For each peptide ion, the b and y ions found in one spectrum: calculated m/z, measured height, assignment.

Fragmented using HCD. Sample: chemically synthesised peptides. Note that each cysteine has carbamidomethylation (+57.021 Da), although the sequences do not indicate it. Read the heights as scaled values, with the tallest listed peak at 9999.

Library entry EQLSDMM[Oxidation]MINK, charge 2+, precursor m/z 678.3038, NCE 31
-----
(147.113 6894) y1
(258.108 9999) b2
(261.156 8573) y2
(371.193 931) b3
(374.240 4741) y3
(449.695 347) y7^2
(505.280 3562) y4
(613.783 161) y10^2
(652.316 3440) y5
(704.292 339) b6
(783.356 3801) y6
(898.383 4204) y7
(982.368 600) b8
(985.415 9882) y8
(1098.499 5307) y9
-----

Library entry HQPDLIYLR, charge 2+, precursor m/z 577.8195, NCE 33
-----
(175.119 1000) y1
(266.125 3271) b2
(288.203 192) y2
(445.261 45) y7^2
(451.266 572) y3
(564.350 345) y4
(591.289 43) b5
(677.434 2042) y5
(704.373 105) b6
(792.461 401) y6
(867.436 49) b7
(889.514 9999) y7
(1017.573 1036) y8
-----

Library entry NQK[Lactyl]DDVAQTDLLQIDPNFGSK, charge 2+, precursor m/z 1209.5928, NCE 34
-----
(147.113 257) y1
(234.145 374) y2
(243.109 1273) b2
(291.166 1030) y3
(438.235 1730) y4
(443.225 1636) b3
(552.278 500) y5
(558.252 330) b4
(649.330 9999) y6
(673.279 680) b5
(764.357 2030) y7
(772.347 376) b6
(843.384 229) b7
(877.441 621) y8
(971.443 129) b8
(988.484 721) y18^2
(1005.500 581) y9
(1118.584 527) y10
(1231.668 245) y11
(1346.695 334) y12
(1447.743 351) y13
(1575.801 119) y14
(1646.838 363) y15
-----